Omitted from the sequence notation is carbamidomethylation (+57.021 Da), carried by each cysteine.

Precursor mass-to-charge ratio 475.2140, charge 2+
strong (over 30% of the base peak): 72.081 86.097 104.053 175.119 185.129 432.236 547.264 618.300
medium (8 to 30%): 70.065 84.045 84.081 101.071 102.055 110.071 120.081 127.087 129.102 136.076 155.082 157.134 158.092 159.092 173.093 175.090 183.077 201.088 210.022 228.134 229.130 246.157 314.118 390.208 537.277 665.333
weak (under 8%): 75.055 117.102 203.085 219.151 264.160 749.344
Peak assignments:
- 84.045: imm E-18
- 102.055: a1
- 104.053: imm M
- 158.092: y1-17
- 159.092: imm W
- 173.093: a2
- 175.090: int. AM-28
- 175.119: y1
- 183.077: b2-18
- 201.088: b2
- 203.085: int. AM
- 229.130: y2-17
- 246.157: y2
- 314.118: b3-18
- 432.236: y3
- 547.264: y4
- 618.300: y5
- 749.344: y6
Plausible peptides:
  EAMADWAR - 0.99
PTMs: none; Molecular formula: C40H60N12O13S; Theoretical neutral mass: 948.4124 Da; Precursor mass error: +1.2 ppm; Bond coverage: 6 of 7; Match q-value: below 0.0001; From protein: Acetyl-coA carboxylase (BN1205_071180, V4YZX5); Protein's organism: Toxoplasma gondii; Measured neutral mass: 948.413 Da; Order not fixed by the main ion series: E1-A2

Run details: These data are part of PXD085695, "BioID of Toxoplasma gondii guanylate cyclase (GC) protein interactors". The sample was sourced from Toxoplasma gondii RH. Conditions of this sample: strain: RH; material: tachyzoites (purified from human foreskin fibroblasts); treatment: biotin 160 µM; time: 18 h; medium: D10 medium on human foreskin fibroblasts; extract: streptavidin pull-down of biotinylated proteins, on-bead trypsin digest. Peptides were produced with trypsin as the protease. Measurements were performed with Q Exactive as the instrument.